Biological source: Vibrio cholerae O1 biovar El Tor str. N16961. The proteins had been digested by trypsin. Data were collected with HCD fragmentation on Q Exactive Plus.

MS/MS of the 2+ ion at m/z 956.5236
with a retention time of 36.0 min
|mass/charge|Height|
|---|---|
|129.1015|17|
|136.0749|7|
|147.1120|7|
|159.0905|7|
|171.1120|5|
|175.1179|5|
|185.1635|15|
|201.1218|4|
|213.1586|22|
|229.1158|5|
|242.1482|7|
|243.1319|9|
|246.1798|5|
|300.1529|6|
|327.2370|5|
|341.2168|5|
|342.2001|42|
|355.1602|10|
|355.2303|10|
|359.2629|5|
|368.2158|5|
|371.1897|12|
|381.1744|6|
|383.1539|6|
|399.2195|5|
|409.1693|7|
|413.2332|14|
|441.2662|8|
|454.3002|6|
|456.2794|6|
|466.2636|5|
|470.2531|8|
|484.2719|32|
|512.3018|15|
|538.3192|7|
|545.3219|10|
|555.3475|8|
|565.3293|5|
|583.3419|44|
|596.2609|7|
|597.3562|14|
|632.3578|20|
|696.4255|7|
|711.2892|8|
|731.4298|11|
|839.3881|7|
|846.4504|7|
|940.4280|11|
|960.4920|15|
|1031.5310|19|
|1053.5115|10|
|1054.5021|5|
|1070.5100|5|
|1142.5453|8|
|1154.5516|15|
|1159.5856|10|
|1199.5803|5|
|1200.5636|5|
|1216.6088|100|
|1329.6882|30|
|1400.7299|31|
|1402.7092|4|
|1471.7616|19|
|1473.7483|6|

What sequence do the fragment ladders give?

The precursor ion at m/z 956.5236 carries charge 2+, so its neutral mass is 1911.033 Da.

y series | from C-terminus | start H2O + H+ (19.018):
y1 147.1120: +128.0942 = K
y2 246.1798: +99.0678 = V
y3 359.2629: +113.0831 = L/I
y5 545.3219: +186.0590 = a gap consistent with A + D, or E + G
y6 632.3578: +87.0359 = S
y7 731.4298: +99.0720 = V
y8 846.4504: +115.0206 = D
y9 960.4920: +114.0416 = N
y10 1031.5310: +71.0390 = A
y11 1159.5856: +128.0546 = Q
y12 1216.6088: +57.0232 = G
y13 1329.6882: +113.0794 = L/I
y14 1400.7299: +71.0417 = A
y15 1471.7616: +71.0317 = A
Final y -> MH+: 440.28 = an unresolved gap

b series, N-terminal end first, starting from the mass of a proton (1.007):
b2 213.1586: +212.1513 = a gap consistent with L/I + V
b3 342.2001: +129.0415 = E
b4 441.2662: +99.0661 = V
b5 512.3018: +71.0356 = A
b6 583.3419: +71.0401 = A
b7 696.4255: +113.0836 = L/I

Partial sequence: (212.1513 Da)EVAALGQANDVS(186.0590 Da)LVK. I and L are not distinguished.

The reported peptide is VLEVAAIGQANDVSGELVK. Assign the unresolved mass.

212.1513 Da is VL, whose residues add up to 212.152.
186.0590 Da is GE, whose residues add up to 186.064.
Its calculated mass is 1911.031 Da, and the precursor gives 1911.033.

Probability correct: 99%
Assigned peaks:
* 1216.6088 = y12
* 583.3419 = b6
* 342.2001 = b3
* 1400.7299 = y14
* 1329.6882 = y13
* 213.1586 = b2
* 632.3578 = y6
* 1471.7616 = y15
* 1031.5310 = y10
* 129.1015 = y1-18
* 960.4920 = y9
* 512.3018 = b5
* 185.1635 = a2
* 371.1897 = int EVAA
* 731.4298 = y7
* 355.2303 = int VAAI
* 1159.5856 = y11
* 545.3219 = y5
* 243.1319 = int LE
* 555.3475 = a6
* 441.2662 = b4
* 696.4255 = b7
* 242.1482 = int VAA
* 846.4504 = y8
* 147.1120 = y1
* 300.1529 = int EVA
* 565.3293 = b6-18
* 399.2195 = int GELV
* 171.1120 = int VA
* 246.1798 = y2
* 229.1158 = int EV
* 359.2629 = y3
* 1199.5803 = y12-17
* 201.1218 = int EV-28